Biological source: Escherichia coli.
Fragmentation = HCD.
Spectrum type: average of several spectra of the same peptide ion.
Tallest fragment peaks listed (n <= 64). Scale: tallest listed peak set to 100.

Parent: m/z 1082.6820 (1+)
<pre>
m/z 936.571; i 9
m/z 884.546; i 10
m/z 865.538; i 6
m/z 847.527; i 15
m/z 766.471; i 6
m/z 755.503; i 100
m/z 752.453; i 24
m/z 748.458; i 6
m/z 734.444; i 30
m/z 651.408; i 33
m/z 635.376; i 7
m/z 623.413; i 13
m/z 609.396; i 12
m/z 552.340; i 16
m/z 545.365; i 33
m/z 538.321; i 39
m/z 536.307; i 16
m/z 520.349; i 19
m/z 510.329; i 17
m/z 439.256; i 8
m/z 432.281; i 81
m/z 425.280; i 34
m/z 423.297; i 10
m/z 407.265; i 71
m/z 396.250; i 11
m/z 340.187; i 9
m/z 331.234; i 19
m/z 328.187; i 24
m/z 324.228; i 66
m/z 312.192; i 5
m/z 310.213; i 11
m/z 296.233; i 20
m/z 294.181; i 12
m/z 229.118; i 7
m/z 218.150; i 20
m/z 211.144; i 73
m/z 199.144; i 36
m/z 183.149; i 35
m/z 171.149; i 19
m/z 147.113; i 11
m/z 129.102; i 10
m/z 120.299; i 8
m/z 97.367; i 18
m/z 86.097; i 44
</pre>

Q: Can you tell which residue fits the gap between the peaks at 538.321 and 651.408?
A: The difference is 113.087, which corresponds to leucine or isoleucine (L/I), residue mass 113.084.

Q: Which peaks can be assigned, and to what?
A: 755.503 is y7; 432.281 is y4; 211.144 is int. PL; 324.228 is int. PLI; 86.097 is imm L/I; 538.321 is b5; 199.144 is b2; 183.149 is int. PL-CO; 425.280 is int. PLIT; 545.365 is y5; 651.408 is b6; 734.444 is b7-H2O; 328.187 is b3; 752.453 is b7; 218.150 is y2; 331.234 is y3; 171.149 is a2; 510.329 is a5; 847.527 is b8-H2O; 623.413 is a6; 609.396 is int. PLITLA; 147.113 is y1; 884.546 is y8; 129.102 is y1-H2O; 340.187 is int. EPL; 936.571 is b9; 439.256 is int. VEPL; 229.118 is int. VE; 865.538 is b8

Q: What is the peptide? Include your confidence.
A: VVEPLITLAK, 99%

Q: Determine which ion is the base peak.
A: Ion: y7. m/z: 755.503. Corresponds to the last 7 residues (PLITLAK), charge 1+.

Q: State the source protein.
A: Large ribosomal subunit protein bL17 (rplQ, P0AG44), residues 47 to 56.